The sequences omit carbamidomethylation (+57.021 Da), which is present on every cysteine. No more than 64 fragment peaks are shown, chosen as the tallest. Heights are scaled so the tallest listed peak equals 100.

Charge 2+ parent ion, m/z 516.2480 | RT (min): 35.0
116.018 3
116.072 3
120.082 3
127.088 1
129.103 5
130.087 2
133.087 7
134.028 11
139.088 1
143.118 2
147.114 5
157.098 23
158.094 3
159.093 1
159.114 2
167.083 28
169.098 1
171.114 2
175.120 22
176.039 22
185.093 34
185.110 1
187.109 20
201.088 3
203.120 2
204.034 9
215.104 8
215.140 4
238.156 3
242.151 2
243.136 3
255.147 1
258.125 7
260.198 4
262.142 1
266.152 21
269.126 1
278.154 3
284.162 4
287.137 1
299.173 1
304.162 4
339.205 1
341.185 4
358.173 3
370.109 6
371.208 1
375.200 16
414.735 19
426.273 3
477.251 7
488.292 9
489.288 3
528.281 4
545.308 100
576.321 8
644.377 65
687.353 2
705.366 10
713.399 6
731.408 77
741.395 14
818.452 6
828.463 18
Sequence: [Carbamyl]-CPSVGLAER (prob. 90%)
Modifications: carbamylation on the N-terminus
Formula: C41H70N14O15S
Share of listed intensity explained: 73%
Organism: Homo sapiens
Precursor neutral mass: 1030.481 Da
Order taken from the database: G5-L6
Annotated peaks:
175.120 → y1+ +R
304.162 → y2+ +E
375.200 → y3+ +A
545.308 → y5+ +GL
644.377 → y6+ +V
731.408 → y7+ +S
828.463 → y8+ +P
414.735 → y8++
158.094 → y1-NH3+
287.137 → y2-NH3+
358.173 → y3-NH3+
528.281 → y5-NH3+
713.399 → y7-H2O+
129.103 → internal-VG-CO
143.118 → internal-GL-CO
157.098 → internal-VG
159.114 → internal-SV-CO
167.083 → internal-PS-H2O
169.098 → internal-SV-H2O
171.114 → internal-GL
185.093 → internal-PS
187.109 → internal-SV
201.088 → internal-AE
242.151 → internal-GLA
266.152 → internal-PSV-H2O
284.162 → internal-PSV
341.185 → internal-PSVG

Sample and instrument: In terms of species, the sample is from Homo sapiens. Proteins were digested with trypsin. Method used for fragmentation: HCD.